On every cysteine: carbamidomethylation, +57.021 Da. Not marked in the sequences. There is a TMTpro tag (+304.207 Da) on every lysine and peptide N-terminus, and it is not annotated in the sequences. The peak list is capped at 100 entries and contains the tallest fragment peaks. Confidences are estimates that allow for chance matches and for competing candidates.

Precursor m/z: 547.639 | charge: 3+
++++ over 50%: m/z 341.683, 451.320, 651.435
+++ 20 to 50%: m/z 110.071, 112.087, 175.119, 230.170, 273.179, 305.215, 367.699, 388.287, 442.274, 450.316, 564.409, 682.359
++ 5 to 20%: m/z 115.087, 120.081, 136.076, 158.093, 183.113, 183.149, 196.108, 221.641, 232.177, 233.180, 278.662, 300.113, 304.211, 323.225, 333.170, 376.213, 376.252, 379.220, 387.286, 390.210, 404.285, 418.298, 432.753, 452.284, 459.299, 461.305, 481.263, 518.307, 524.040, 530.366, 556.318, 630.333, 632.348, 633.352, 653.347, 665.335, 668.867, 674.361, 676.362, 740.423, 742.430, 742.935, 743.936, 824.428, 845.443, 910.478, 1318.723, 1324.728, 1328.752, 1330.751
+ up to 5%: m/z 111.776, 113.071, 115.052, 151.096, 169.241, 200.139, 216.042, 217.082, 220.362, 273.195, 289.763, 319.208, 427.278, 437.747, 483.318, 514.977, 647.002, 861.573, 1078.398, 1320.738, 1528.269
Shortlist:
  HNGS[+79.9663]PLSIK [0.99]
Modified residues: phosphorylation on S4
Formula: C57[13C]14H120N15[15N]4O22P
Matched intensity: 37%
Bond coverage: 6 of 8
Source protein: Uridine 5'-monophosphate synthase (UMPS, P11172)
Location: 211-219
Protein's organism: Homo sapiens
Measured neutral mass: 1639.895 Da
Peptide ends: one end was not made by the enzyme
Residues whose order the peaks leave open: G3-S4, P5-L6
Annotated peaks:
  451.320 y(1)
  341.683 b(4)-H3PO4²⁺
  651.435 y(3)
  305.215 cleaved tag
  442.274 b(1)
  682.359 b(4)-H3PO4
  564.409 y(2)
  110.071 Imm-H
  390.210 b(5)-H3PO4²⁺
  278.662 b(2)²⁺
  556.318 b(2)
  221.641 b(1)²⁺
  514.977 precursor-H3PO4³⁺
  861.573 y(5)

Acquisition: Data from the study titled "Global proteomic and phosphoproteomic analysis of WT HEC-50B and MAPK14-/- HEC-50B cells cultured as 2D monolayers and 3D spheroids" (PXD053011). Source organism: Homo sapiens. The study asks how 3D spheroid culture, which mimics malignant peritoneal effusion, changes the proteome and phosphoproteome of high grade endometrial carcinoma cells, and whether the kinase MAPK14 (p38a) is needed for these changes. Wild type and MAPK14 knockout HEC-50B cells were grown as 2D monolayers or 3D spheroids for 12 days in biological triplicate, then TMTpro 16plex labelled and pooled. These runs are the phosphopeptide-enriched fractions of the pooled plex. Experimental condition: strain: HEC-50B; material: cells; time: 12 days culture; extract: phosphopeptides (Fe-NTA enrichment); mixed conditions: wild type and MAPK14 knockout, 2D monolayer and 3D spheroid; fraction: 2. Peptides were generated by digestion with trypsin. Instrument and fragmentation method: Orbitrap Exploris 480, HCD.